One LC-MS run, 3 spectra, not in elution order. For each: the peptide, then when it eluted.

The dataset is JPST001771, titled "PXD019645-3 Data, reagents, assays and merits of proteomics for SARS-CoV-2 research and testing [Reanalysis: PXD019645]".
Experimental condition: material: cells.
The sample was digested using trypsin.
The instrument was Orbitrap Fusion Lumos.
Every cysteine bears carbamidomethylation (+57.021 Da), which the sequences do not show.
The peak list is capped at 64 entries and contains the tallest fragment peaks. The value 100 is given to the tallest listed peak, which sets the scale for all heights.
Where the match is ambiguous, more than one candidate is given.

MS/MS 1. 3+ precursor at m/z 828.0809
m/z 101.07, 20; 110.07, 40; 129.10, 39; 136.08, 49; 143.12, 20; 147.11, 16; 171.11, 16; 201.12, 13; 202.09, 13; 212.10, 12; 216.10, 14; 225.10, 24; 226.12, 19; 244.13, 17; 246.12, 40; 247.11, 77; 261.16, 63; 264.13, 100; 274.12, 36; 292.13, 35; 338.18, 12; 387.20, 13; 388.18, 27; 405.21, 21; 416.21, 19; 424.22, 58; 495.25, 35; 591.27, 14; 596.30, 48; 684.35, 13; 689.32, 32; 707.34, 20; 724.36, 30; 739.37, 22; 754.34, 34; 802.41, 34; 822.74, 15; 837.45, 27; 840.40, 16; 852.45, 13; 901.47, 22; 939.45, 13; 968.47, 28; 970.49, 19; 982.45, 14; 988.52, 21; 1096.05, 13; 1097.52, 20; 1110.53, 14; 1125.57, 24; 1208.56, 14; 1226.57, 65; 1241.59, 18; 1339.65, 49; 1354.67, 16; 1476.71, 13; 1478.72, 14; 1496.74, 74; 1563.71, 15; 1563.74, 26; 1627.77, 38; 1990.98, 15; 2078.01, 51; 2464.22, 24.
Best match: QYLSTNLVSHIEEMLQTAYNK (99%)
Fragment matches:
| m/z | ion |
|---|---|
| 101.07 | a1 |
| 110.07 | immonium H |
| 129.10 | y1-H2O |
| 136.08 | immonium Y |
| 147.11 | y1 |
| 201.12 | int. LS |
| 216.10 | int. TN |
| 225.10 | int. SH |
| 244.13 | y2-NH3 |
| 261.16 | y2 |
| 264.13 | a2 |
| 274.12 | b2-H2O |
| 292.13 | b2 |
| 338.18 | int. SHI |
| 387.20 | b3-H2O |
| 388.18 | b3-NH3 |
| 405.21 | b3 |
| 416.21 | int. LSTN |
| 424.22 | y3 |
| 495.25 | y4 |
| 596.30 | y5 |
| 684.35 | b12-H2O^2 |
| 689.32 | b6-H2O |
| 707.34 | b6 |
| 724.36 | y6 |
| 802.41 | b7-H2O |
| 837.45 | y7 |
| 901.47 | b8-H2O |
| 968.47 | y8 |
| 988.52 | b9-H2O |
| 1096.05 | y19^2 |
| 1097.52 | y9 |
| 1125.57 | b10-H2O |
| 1208.56 | y10-H2O |
| 1226.57 | y10 |
| 1339.65 | y11 |
| 1476.71 | y12 |
| 1496.74 | b13-H2O |
| 1563.74 | y13 |
| 1627.77 | b14-H2O |
| 1990.98 | y17 |
| 2078.01 | y18 |
tR = 16.3 min

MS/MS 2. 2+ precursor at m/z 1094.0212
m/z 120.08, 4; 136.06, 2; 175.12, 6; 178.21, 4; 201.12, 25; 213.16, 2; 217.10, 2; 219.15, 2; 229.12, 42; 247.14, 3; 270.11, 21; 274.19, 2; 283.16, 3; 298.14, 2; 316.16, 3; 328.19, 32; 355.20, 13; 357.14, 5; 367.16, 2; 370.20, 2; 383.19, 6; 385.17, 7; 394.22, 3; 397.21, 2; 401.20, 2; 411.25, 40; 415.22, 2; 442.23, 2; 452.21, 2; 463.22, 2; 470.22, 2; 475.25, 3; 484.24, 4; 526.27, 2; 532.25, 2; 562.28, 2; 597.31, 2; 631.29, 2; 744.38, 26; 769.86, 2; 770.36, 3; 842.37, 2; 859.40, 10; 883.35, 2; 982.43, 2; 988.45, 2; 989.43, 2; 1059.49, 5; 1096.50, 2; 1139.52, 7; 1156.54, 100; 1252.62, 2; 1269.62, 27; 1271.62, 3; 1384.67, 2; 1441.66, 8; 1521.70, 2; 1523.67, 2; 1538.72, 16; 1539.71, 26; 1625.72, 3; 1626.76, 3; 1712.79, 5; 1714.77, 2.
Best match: DLVFSSPGDIPAEDFADHVR (99%)
Fragment matches:
| m/z | ion |
|---|---|
| 120.08 | immonium F |
| 175.12 | y1 |
| 201.12 | a2 |
| 213.16 | int. LV |
| 219.15 | int. VF-CO |
| 229.12 | b2 |
| 247.14 | int. VF |
| 270.11 | int. PGD |
| 274.19 | y2 |
| 298.14 | int. PAE |
| 328.19 | b3 |
| 357.14 | int. SPGD |
| 383.19 | int. PGDI |
| 394.22 | y3-NH3 |
| 397.21 | int. DIPA |
| 411.25 | y3 |
| 475.25 | b4 |
| 526.27 | y4 |
| 562.28 | b5 |
| 597.31 | y5 |
| 744.38 | y6 |
| 769.86 | y14^2 |
| 770.36 | y14^2+i |
| 842.37 | y7-NH3 |
| 859.40 | y7 |
| 988.45 | y8 |
| 1059.49 | y9 |
| 1139.52 | y10-NH3 |
| 1156.54 | y10 |
| 1252.62 | y11-NH3 |
| 1269.62 | y11 |
| 1441.66 | y13 |
| 1521.70 | y14-NH3 |
| 1538.72 | y14 |
| 1712.79 | y16 |
tR = 13.8 min

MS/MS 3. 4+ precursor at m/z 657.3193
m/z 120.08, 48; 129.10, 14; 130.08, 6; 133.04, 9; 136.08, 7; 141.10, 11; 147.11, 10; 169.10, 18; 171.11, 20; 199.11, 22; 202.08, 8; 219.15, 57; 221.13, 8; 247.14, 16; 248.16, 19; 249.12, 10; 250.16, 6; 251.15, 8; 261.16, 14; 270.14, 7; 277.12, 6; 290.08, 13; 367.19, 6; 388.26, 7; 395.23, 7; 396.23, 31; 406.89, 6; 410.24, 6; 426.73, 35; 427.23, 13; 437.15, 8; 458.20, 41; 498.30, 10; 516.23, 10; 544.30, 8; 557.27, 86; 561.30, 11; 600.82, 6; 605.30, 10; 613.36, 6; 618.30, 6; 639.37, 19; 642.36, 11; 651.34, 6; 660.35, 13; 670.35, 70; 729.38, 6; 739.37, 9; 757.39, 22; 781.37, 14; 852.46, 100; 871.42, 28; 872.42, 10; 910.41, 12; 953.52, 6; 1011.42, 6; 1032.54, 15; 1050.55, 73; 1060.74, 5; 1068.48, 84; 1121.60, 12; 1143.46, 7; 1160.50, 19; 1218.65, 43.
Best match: REGDVLSNCEFTPAPTPQEHLTK (99%)
Fragment matches:
| m/z | ion |
|---|---|
| 120.08 | immonium F |
| 129.10 | y1-H2O |
| 130.08 | y1-NH3 |
| 133.04 | immonium C(cam) |
| 141.10 | int. PA-CO |
| 147.11 | y1 |
| 169.10 | int. PA |
| 171.11 | int. TP-CO |
| 199.11 | int. TP |
| 202.08 | int. SN |
| 221.13 | int. FT-CO |
| 248.16 | y2 |
| 249.12 | int. FT |
| 251.15 | int. HL |
| 270.14 | int. TPA |
| 277.12 | int. EF |
| 290.08 | int. CE |
| 367.19 | int. TPAP |
| 406.89 | y11^3 |
| 426.73 | y7^2 |
| 437.15 | int. CEF |
| 458.20 | b4 |
| 498.30 | y4 |
| 516.23 | b9^2 |
| 557.27 | b5 |
| 561.30 | y10^2 |
| 600.82 | y11-H2O^2 |
| 605.30 | int. PQEHL |
| 642.36 | a6 |
| 660.35 | y12^2 |
| 670.35 | b6 |
| 739.37 | b7-H2O |
| 757.39 | b7 |
| 852.46 | y7 |
| 871.42 | b8 |
| 1032.54 | y9-H2O |
| 1050.55 | y9 |
| 1121.60 | y10 |
| 1143.46 | b10-NH3 |
| 1160.50 | b10 |
| 1218.65 | y11 |
tR = 8.6 min